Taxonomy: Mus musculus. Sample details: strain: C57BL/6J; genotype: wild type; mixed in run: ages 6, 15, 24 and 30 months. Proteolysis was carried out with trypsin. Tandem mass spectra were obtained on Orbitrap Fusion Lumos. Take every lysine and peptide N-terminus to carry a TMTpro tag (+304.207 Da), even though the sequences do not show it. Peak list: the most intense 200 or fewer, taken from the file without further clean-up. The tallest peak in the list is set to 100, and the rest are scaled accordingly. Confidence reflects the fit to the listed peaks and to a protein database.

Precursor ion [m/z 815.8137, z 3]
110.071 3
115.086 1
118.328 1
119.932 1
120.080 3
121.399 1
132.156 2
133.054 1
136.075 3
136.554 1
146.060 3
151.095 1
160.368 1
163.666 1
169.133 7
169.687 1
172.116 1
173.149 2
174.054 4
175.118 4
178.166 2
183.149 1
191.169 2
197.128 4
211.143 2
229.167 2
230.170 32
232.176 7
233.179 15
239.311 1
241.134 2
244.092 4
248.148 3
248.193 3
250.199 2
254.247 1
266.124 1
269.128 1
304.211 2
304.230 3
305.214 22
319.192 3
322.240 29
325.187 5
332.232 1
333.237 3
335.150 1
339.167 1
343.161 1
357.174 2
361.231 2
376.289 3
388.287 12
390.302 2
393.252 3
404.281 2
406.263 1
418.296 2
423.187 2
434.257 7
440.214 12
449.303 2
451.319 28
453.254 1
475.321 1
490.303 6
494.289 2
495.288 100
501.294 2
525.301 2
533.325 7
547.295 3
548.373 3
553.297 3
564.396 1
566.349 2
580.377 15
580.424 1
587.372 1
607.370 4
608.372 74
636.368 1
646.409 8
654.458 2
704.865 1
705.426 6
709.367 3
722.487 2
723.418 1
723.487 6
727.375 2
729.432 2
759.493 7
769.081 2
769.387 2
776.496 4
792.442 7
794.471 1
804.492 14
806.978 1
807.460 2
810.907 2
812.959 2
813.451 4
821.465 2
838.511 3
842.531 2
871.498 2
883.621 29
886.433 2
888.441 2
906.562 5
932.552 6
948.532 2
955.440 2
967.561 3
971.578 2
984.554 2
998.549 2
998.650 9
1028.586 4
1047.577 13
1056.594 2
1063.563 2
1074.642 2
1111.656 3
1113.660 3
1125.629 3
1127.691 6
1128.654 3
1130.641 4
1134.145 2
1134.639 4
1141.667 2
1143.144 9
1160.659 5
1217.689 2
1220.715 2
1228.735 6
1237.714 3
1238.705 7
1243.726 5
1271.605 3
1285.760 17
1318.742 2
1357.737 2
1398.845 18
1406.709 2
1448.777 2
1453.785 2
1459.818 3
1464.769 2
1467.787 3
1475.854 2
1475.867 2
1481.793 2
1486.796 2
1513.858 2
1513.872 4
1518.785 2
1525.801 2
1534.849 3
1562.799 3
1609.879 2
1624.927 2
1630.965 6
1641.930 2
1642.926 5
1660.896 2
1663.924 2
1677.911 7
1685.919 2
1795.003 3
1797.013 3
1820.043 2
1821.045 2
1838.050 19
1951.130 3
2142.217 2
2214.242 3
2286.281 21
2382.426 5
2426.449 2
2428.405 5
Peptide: W[Trp->Kynurenin]LPVQDLGTEDKK
P(correct): 0.90
Close rivals: none found
Modifications: oxidation to kynurenine on W1
Chemical formula: C92[13C]21H184N20[15N]6O32
Monoisotopic mass: 2444.4097 Da
Backbone bonds with an ion: 12 of 12
Protein: Signal peptidase complex subunit 1 (Spcs1, Q9D958)
Residues: 136-148
Peaks accounted for: 169.133 internal PV-CO | 183.149 internal LP-CO | 197.128 internal PV | 211.143 internal LP | 244.092 internal QD | 305.214 tag ion | 325.187 internal PVQ | 343.161 internal VQD | 357.174 internal QDL | 440.214 internal PVQD | 451.319 y1+ | 495.288 b1+ | 553.297 internal PVQDL | 580.377 a2+ | 608.372 b2+ | 705.426 b3+ | 776.496 a4+ | 804.492 b4+ | 812.959 y9-NH3++ | 821.465 y9++ | 883.621 y2+ | 932.552 b5+ | 967.561 y12-NH3++ | 998.650 y3+ | 1047.577 b6+ | 1127.691 y4+ | 1160.659 b7+ | 1217.689 b8+ | 1228.735 y5+ | 1285.760 y6+ | 1318.742 b9+ | 1398.845 y7+ | 1513.872 y8+ | 1562.799 b11+ | 1641.930 y9+ | 1820.043 y11-H2O+ | 1821.045 y11-H2O+ isotope | 1838.050 y11+ | 1951.130 y12+